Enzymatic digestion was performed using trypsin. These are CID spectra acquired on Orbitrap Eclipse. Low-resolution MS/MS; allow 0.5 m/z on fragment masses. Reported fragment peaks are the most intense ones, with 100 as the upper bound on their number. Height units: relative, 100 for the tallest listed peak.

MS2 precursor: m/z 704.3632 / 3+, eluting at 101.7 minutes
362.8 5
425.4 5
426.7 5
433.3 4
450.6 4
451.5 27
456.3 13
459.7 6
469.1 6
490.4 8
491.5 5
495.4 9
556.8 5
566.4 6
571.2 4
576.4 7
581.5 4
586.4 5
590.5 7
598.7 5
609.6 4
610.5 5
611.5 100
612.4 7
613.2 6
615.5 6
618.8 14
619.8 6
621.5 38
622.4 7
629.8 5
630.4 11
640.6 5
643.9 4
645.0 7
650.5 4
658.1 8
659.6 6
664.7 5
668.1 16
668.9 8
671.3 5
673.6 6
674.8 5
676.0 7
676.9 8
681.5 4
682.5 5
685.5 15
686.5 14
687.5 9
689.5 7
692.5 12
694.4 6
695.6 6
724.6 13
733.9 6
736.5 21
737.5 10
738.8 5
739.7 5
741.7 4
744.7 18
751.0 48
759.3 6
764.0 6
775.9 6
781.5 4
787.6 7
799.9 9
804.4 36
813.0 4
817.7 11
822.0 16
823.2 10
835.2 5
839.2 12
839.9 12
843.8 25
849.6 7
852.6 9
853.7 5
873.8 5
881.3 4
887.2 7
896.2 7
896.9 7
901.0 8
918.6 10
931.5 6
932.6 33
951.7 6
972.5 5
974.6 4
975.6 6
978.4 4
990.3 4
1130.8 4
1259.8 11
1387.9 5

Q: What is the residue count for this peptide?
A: Residues: 11.

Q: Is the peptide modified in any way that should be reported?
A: Yes, the peptide bears a TMTpro tag on the N-terminus, carbamidomethylation on C10 and a TMTpro tag on K11.

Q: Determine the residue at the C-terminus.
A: K, that is, lysine.

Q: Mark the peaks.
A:
y1 +K(+304.21) 451.5
y2 +C(+57.02) 611.5
y3 +I 724.6
y4 +Q 852.6
y7 2+ +PTE 590.5
b3 +(+304.21)-WYY 817.7
b4 +D 932.6
b6 +PT 1130.8
b7 +E 1259.8
b7 2+ 630.4
b8 +Q 1387.9
b9 2+ +I 751.0
b7-H2O 2+ 621.5
b8-H2O 2+ 685.5
b10-H2O 2+ 822.0
y2 isotope 612.4
y4 isotope 853.7

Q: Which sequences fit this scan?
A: (+304.21)-WYYDPTEQIC(+57.02)K(+304.21)
Est. probability: 0.99
Lower-ranked matches: none in contention